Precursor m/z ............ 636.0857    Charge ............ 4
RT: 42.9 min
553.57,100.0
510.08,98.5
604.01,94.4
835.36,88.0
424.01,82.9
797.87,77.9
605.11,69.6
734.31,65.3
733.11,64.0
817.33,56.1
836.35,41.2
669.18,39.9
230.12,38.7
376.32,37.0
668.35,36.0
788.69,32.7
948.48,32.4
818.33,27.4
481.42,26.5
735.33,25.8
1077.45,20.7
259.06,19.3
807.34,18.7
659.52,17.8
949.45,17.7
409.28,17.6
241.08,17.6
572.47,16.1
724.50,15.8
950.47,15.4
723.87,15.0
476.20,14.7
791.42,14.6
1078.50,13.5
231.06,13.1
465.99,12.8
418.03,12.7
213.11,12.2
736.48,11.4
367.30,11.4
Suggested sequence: (tmt)-DMEETIEEETSGDLK(tmt)K(tmt) (prob. 0.99)
Modified residues: a TMT 6/10/11-plex tag on the N-terminus, a TMT 6/10/11-plex tag on K15 and a TMT 6/10/11-plex tag on K16
Elemental formula: C99[13C]12H184N21[15N]3O40S
Monoisotopic mass: 2540.3136 Da
Bonds covered: 11 of 15
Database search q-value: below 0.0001
Organism: Mus musculus
Residues the ladder does not order: D1-M2, E8-T10
Fragment ions: {"y2++": 367.30, "y1": 376.32, "y3++": 424.01, "b2": 476.20, "y4++": 481.42, "y5++": 510.08, "y6++": 553.57, "b8++ or y7++": 604.01, "b9-H2O++ or y8-H2O++": 659.52, "y8++ or b9++": 668.35, "y9-H2O++": 723.87, "y9++": 733.11, "b4": 734.31, "b4 isotope": 735.33, "y10++": 797.87, "a5": 807.34, "b5-H2O": 817.33, "b5-H2O isotope": 818.33, "b5": 835.36, "b5 isotope": 836.35, "b6": 948.48, "b6 isotope": 949.45, "b7": 1077.45, "b7 isotope": 1078.50}

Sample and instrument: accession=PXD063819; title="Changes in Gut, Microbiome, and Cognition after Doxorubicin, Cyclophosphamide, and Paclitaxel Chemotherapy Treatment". This sample is of Mus musculus origin. Proteins were cut into peptides with trypsin. The instrument was Orbitrap Eclipse. Fragment m/z values are accurate only to about 0.5.